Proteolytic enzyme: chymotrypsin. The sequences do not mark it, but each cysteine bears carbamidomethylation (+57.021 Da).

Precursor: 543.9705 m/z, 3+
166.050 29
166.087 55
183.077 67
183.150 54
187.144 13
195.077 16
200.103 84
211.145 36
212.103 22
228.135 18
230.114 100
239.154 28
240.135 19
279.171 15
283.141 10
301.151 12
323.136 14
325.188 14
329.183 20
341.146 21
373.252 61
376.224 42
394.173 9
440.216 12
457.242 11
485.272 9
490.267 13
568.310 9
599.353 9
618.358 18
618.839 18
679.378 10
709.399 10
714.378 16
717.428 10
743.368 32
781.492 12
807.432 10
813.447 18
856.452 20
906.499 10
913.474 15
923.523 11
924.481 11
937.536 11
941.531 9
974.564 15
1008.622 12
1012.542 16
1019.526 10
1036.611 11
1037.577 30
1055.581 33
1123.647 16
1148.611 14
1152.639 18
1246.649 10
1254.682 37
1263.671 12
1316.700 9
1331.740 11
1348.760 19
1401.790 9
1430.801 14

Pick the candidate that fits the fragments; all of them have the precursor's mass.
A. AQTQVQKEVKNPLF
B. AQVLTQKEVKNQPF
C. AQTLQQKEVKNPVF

A, that is, AQTQVQKEVKNPLF.

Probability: 0.99
Marked peaks:
m/z 166.087: y(1)+
m/z 183.077: b(2)-NH3+
m/z 200.103: b(2)+
m/z 279.171: y(2)+
m/z 283.141: b(3)-H2O+
m/z 301.151: b(3)+
m/z 325.188: NPL internal
m/z 329.183: TQV internal
m/z 376.224: y(3)+
m/z 457.242: b(8)++
m/z 485.272: VQKE internal
m/z 490.267: y(4)+
m/z 618.358: y(5)+
m/z 618.839: b(11)-H2O++
m/z 717.428: y(6)+
m/z 913.474: b(8)+
m/z 974.564: y(8)+
m/z 1012.542: b(9)+
m/z 1254.682: b(11)+
m/z 1430.801: y(12)+